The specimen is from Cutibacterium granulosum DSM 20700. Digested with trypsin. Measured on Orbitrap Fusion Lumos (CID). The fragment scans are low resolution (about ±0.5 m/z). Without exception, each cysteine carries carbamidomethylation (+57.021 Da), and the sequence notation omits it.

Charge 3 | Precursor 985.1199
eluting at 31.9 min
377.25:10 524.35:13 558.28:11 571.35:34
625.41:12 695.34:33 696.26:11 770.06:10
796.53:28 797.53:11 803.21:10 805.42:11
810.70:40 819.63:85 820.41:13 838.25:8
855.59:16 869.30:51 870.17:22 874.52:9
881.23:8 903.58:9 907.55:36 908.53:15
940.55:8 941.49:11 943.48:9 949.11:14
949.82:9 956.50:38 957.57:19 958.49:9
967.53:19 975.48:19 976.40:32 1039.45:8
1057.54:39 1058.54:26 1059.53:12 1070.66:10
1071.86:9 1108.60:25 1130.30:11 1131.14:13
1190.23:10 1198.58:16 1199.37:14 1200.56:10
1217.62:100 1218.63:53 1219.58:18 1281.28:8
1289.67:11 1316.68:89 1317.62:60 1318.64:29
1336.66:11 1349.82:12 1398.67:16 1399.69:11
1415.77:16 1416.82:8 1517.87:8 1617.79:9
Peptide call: MKQGIHPDYHETTVVCTCGNTFTTR
Reliability: 0.99
Elemental formula: C124H193N37O41S3; Theoretical neutral mass: 2952.3317 Da; Precursor error: +2.1 ppm; Matched intensity: 67%; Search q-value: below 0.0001; From protein: Large ribosomal subunit protein bL31 (rpmE, U1GIM6); Location: 1-25; Species: Cutibacterium granulosum; Observed mass: 2952.338 Da
Annotation: [(377.25, "y3"), (524.35, "y4"), (558.28, "b5"), (625.41, "y5"), (695.34, "b6"), (696.26, "b6 iso1"), (770.06, "b13^2+"), (796.53, "y7"), (797.53, "y7 iso1"), (810.70, "b14-H2O^2+ or b21^3+"), (819.63, "b14^2+"), (869.30, "b15^2+"), (907.55, "b8"), (908.53, "b8 iso1"), (949.11, "b16^2+"), (956.50, "y8"), (957.57, "y8 iso1"), (1057.54, "y9"), (1058.54, "y9 iso1"), (1070.66, "b9 or b18-H2O^2+"), (1130.30, "y19^2+"), (1198.58, "y20^2+"), (1217.62, "y10"), (1218.63, "y10 iso1"), (1316.68, "y11"), (1317.62, "y11 iso1"), (1336.66, "b11"), (1398.67, "y12-NH3"), (1399.69, "y12-NH3 iso1"), (1415.77, "y12"), (1416.82, "y12 iso1"), (1617.79, "y14")]